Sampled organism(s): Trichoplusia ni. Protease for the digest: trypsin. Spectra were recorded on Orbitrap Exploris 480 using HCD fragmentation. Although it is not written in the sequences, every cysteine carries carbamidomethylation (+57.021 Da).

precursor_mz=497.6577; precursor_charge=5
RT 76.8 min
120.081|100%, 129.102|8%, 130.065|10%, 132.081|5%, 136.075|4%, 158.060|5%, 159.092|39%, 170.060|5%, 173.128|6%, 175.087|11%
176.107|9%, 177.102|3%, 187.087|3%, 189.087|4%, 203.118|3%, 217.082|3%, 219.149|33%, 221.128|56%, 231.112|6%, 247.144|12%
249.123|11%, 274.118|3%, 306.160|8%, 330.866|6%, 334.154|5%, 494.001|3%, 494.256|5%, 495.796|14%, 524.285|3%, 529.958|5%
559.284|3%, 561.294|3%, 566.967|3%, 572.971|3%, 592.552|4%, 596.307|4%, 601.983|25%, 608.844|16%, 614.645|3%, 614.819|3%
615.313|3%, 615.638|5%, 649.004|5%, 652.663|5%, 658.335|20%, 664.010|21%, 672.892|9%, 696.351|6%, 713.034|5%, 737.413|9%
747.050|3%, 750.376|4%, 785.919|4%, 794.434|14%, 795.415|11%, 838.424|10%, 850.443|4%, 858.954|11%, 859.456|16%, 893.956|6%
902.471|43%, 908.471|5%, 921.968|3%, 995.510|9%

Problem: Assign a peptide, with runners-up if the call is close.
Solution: {"VFTFWSENEKPEVRRFGVEK": "99%"}

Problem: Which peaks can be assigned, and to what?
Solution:
mz,ion
120.081,immonium F
221.128,int(FT-CO)
902.471,y15^2+
159.092,immonium W
219.149,a2
601.983,y15^3+
664.010,y16^3+
608.844,y10^2+
859.456,y14^2+ 13C
495.796,y8^2+
794.434,y13^2+
247.144,b2
858.954,y14^2+
249.123,int(FT)
995.510,y16^2+
672.892,y11^2+
737.413,y12^2+
306.160,int(FW-CO)
129.102,y1-H2O
231.112,int(FT-H2O)
330.866,y8^3+
893.956,y15-NH3^2+
713.034,y17^3+
529.958,y13^3+
494.256,precursor-NH3^5+
334.154,int(FW)
785.919,y13-NH3^2+
850.443,y14-NH3^2+
189.087,int(SE-CO)
217.082,int(SE)
572.971,y14^3+
274.118,int(WS)

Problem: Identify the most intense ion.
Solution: For m/z 120.081, the assignment is immonium F: the immonium ion of phenylalanine.

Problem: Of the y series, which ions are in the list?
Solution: y8, y10, y11, y12, y13, y14, y15, y16 and y17.